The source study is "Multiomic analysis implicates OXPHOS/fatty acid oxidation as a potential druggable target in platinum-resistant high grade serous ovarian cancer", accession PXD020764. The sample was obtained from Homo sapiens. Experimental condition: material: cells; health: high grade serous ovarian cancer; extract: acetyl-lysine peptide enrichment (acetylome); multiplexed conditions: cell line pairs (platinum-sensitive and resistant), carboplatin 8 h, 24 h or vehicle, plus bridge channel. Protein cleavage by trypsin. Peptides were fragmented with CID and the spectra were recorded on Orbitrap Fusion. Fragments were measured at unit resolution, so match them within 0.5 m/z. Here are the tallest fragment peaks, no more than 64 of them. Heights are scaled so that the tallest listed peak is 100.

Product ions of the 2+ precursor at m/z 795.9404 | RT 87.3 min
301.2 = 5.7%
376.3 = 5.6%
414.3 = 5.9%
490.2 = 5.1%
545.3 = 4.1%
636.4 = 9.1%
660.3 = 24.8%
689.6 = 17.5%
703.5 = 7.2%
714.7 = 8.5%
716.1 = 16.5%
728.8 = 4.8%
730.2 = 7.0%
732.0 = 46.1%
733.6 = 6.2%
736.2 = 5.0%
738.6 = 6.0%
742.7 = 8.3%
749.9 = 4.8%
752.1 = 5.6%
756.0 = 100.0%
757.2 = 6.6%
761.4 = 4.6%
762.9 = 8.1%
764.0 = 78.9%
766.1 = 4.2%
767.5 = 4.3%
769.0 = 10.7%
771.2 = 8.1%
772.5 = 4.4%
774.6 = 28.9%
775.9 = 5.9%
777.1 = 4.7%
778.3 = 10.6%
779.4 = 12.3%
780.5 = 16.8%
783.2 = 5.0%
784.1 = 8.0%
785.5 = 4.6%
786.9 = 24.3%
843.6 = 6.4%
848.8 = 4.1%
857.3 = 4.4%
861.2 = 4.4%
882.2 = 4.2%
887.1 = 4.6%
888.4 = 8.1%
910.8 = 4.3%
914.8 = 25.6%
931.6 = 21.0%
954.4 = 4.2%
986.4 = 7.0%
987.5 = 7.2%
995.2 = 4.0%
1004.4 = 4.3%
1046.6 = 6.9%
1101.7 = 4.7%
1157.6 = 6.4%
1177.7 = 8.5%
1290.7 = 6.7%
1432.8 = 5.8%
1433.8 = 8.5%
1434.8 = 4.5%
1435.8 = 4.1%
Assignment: (+229.16)-ALMDEVVK(+42.01)ATSR, 99%
Molecular formula: C65[13C]4H120N17[15N]O22S
Monoisotopic mass: 1589.8650 Da
Matched intensity: 20%
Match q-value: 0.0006
From protein: Phosphoglycerate kinase 1 (PGK1, P00558)
Species: Homo sapiens
Observed mass: 1589.866 Da
Residues the ladder does not order: E5-V6, A9-R12
Peak identities: 660.3 b4, 786.9 parent-H2O(2+), 931.6 y8, 1177.7 y10, 888.4 b6, 703.5 y6, 987.5 b7, 1046.6 y9, 1290.7 y11, 1157.6 b8, 414.3 b2, 301.2 b1, 785.5 y7-NH3, 761.4 a5, 545.3 b3